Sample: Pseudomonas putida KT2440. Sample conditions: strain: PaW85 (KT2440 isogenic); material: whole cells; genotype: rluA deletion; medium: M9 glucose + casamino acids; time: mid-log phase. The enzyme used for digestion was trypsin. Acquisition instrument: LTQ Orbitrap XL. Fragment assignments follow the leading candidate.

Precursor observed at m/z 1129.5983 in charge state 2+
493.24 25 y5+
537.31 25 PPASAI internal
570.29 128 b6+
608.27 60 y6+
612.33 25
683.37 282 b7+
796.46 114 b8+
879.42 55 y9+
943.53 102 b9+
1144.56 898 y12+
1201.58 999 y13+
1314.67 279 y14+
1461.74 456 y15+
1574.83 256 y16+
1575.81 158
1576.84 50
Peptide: AIEQAGLIFLGPPASAIDAMGSK picked at isotope +1, probability 0.90
Mods: none
Monoisotopic mass: 2256.1824 Da
Intensity explained: 94%
Bonds covered: 9 of 22